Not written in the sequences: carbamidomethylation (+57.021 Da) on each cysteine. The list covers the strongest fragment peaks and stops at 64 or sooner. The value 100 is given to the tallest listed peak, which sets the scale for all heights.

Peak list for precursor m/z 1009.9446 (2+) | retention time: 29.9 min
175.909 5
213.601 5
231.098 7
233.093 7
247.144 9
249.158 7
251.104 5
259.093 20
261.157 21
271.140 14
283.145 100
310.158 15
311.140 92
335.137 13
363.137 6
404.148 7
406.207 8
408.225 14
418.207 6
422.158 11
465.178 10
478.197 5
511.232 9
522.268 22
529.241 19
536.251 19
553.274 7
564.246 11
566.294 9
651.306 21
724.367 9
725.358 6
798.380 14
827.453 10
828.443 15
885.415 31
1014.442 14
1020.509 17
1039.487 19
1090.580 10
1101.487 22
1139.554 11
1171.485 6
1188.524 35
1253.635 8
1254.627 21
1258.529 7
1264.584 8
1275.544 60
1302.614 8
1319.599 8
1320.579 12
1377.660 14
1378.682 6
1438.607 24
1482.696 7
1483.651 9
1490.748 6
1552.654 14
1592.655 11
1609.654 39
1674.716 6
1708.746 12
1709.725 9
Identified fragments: y2 +NK at 261.157; y3 +F at 408.225; y4 +N at 522.268; y5 +E at 651.306; y6 +F at 798.380; y7 +S at 885.415; y8 +E at 1014.442; y9 +S at 1101.487; y10 +S at 1188.524; y11 +S at 1275.544; y12 +Y at 1438.607; y13 +N at 1552.654; y14 +G at 1609.654; y15 +V at 1708.746; b2 +YF at 311.140; y10-NH3 at 1171.485; y11-NH3 at 1258.529; y14-NH3 at 1592.655; b5-NH3 at 564.246; a2 at 283.145; internal YS-H2O at 233.093; internal FV at 247.144; internal YS at 251.104; internal VGN at 271.140; internal GNY at 335.137; internal FVGN at 418.207; internal SFEN at 478.197
Best match: YFVGNYSSSESFENFNK 0.99
Matched intensity: 62%
Backbone bonds with an ion: 14 of 16
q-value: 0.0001
Neutral mass: 2017.875 Da

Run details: Sample details: organism: Plasmodium falciparum; strain: NF54; extract: streptavidin pull-down of biotinylated proteins; method: nanoLC-MS/MS Orbitrap Exploris 480 DDA positive mode. Digestion enzyme: trypsin. Fragmentation method: HCD.